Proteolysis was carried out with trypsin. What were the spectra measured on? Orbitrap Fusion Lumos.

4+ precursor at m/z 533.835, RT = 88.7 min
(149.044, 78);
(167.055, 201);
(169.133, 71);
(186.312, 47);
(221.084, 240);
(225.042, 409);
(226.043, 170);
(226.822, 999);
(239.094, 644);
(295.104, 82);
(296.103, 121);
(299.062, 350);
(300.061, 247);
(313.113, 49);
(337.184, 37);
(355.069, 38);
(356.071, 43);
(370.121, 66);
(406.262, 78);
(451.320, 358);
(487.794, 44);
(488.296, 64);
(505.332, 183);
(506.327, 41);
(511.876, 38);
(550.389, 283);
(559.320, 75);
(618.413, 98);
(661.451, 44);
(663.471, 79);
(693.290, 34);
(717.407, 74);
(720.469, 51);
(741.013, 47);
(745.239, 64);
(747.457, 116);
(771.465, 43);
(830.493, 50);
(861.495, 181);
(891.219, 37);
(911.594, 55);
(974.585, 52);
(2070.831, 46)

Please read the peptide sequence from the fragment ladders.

The precursor ion (m/z 533.835, charge 4+) has a neutral mass of 2131.311 Da.

y series, read from the C-terminus, beginning at water plus a proton (19.018):
y1 451.320: +432.302 = K(+304.21)
y2 550.389: +99.069 = V
y3 663.471: +113.082 = L/I
How far from the last y ion to MH+? 1468.85 = a gap, left open

b ladder from the N-terminus, baseline proton = 1.007:
b1 406.262: +405.255 = T with the terminal +304.21
b2 505.332: +99.070 = V
b3 618.413: +113.081 = L/I
b4 747.457: +129.044 = E
b5 861.495: +114.038 = N
b6 974.585: +113.090 = L/I

From b 974.585, y 663.471 and the neutral mass: 495.27 = a gap, left open

Sequence with mass gaps: (tmtpro)-TVLENL<495.27>LVK(tmtpro). L stands for leucine or isoleucine, which have the same mass.

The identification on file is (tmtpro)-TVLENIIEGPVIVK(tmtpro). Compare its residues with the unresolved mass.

495.27 Da is IEGPV, whose residues add up to 495.269.
Peptide mass: 2131.311 Da (calculated).

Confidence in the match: 99%
Assigned peaks: 406.262 [b1] | 451.320 [y1] | 505.332 [b2] | 550.389 [y2] | 618.413 [b3] | 663.471 [y3] | 747.457 [b4] | 861.495 [b5] | 974.585 [b6]